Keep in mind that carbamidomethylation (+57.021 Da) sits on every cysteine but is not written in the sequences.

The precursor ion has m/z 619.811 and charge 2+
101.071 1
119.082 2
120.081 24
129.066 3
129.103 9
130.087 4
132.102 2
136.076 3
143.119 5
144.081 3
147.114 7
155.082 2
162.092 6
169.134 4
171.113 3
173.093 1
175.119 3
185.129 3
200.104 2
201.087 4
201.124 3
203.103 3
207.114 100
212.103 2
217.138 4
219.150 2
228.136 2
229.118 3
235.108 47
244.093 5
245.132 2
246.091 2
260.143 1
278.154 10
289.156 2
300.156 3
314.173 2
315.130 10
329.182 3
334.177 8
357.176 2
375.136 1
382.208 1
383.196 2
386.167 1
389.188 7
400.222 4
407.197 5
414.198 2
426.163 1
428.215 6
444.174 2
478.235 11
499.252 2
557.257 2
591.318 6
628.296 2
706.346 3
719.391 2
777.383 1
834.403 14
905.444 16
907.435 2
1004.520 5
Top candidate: SFVAGADIAEMK
Certainty: high
Modifications: none
Chemical formula: C54H87N13O18S
Calculated mass: 1237.6013 Da
Bonds covered: 10 of 11
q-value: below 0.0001
Observed mass: 1237.607 Da
Order not fixed by the main ion series: S1-F2
Peak annotations:
y(1): 147.11
y(2): 278.15
y(3): 407.20
y(4): 478.24
y(5): 591.32
y(6): 706.35
y(7): 777.38
y(8): 834.40
y(9): 905.44
y(10): 1004.52
b(2): 235.11
b(3): 334.18
y(1)-H2O: 129.10
y(1)-NH3: 130.09
y(2)-H2O: 260.14
y(3)-H2O: 389.19
a(2): 207.11
int(AG-CO): 101.07
int(AG): 129.07
int(VA-CO): 143.12
int(VA): 171.11
int(AE-CO): 173.09
int(IA): 185.13
int(AGA): 200.10
int(AE): 201.09
int(DI-CO): 201.12
int(VAG): 228.14
int(DI): 229.12
int(GAD): 244.09
int(ADI): 300.16
int(IAE): 314.17
int(AGAD): 315.13
int(GADI): 357.18
immonium F: 120.08

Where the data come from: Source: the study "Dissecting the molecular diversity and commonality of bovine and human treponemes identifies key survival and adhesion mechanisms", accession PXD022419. Sample conditions: material: cell pellet. Proteins were digested with trypsin. MS instrument: Q Exactive.